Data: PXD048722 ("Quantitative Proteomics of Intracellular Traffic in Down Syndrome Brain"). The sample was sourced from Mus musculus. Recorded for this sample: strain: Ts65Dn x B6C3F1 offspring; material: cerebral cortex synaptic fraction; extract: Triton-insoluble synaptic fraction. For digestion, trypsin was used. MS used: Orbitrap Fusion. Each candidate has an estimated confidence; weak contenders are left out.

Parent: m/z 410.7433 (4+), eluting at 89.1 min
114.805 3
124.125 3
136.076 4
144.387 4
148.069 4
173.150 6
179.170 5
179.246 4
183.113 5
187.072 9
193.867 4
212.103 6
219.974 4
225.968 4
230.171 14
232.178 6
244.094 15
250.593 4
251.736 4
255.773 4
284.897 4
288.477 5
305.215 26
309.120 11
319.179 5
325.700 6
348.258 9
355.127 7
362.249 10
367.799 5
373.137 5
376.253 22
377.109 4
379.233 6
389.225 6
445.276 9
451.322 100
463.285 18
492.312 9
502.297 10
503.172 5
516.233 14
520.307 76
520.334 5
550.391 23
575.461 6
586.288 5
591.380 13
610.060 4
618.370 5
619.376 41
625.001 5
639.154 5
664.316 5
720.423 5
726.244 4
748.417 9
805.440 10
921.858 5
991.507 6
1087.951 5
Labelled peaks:
y(1) +K[TMTpro] 451.32
y(2) +V 550.39
b(1) +[TMTpro]-A 376.25
b(2) +S 463.29
b(3) +G 520.31
b(4) +V 619.38
b(5) +E 748.42
b(6) +G 805.44
b(8) +AD 991.51
b(2)-H2O 445.28
b(3)-H2O 502.30
a(1) 348.26
a(3) 492.31
a(4) 591.38
a(5) 720.42
int(EG) 187.07
int(GAD) 244.09
int(EGAD) 373.14
tag ion 305.22
Peptide call: [TMTpro]-ASGVEGADVVK[TMTpro]
Confidence in the match: 0.99
Molecular formula: C59[13C]14H124N14[15N]4O23
Error: +0.2 ppm
Explained intensity: 65%
Protein's organism: Mus musculus
Precursor neutral mass: 1638.944 Da